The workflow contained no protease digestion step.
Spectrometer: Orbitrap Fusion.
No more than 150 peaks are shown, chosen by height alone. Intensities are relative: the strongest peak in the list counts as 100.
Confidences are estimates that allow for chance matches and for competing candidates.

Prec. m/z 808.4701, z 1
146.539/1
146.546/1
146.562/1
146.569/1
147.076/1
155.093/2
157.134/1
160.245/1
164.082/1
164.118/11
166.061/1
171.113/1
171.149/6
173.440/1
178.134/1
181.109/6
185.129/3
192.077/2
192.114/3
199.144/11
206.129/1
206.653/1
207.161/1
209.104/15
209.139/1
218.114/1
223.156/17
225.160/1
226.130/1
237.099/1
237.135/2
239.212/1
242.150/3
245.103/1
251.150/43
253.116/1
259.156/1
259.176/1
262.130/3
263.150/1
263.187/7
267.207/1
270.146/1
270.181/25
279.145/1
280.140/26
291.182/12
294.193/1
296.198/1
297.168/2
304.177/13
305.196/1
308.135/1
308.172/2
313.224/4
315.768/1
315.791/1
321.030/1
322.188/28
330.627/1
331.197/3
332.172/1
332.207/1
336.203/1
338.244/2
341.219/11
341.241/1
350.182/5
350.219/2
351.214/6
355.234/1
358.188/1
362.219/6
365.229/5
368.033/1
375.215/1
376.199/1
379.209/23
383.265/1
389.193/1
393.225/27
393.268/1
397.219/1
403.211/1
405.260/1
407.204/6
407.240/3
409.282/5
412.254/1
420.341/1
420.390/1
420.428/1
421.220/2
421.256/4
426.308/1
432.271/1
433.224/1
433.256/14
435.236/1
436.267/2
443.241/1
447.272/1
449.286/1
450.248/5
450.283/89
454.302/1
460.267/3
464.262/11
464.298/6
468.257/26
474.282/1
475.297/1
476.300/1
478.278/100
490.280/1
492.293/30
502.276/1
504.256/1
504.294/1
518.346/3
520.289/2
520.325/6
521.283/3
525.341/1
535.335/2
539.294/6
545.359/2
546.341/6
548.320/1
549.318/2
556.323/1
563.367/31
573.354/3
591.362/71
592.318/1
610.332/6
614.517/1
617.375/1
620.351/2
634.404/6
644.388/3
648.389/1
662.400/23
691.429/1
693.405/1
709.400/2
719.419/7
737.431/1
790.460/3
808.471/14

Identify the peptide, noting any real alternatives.
VVAAHLAGA
Chance of being right: 99%
Lower-ranked matches: none close

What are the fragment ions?
147.076 [y2] | 171.149 [a2] | 199.144 [b2] | 218.114 [y3] | 242.150 [internal-VAA] | 270.181 [b3] | 280.140 [internal-AAH] | 313.224 [a4] | 322.188 [internal-AHL] | 331.197 [y4] | 341.219 [b4] | 379.209 [internal-VAAH] | 393.225 [internal-AAHL] | 450.283 [a5] | 460.267 [b5-18] | 468.257 [y5] | 478.278 [b5] | 539.294 [y6] | 563.367 [a6] | 573.354 [b6-18] | 591.362 [b6] | 610.332 [y7] | 634.404 [a7] | 644.388 [b7-18] | 662.400 [b7] | 691.429 [a8] | 709.400 [y8] | 719.419 [b8] | 790.460 [parent-18] | 808.471 [parent]

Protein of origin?
Cartilage intermediate layer protein 2 (CILP2, Q8IUL8), residues 12 to 20.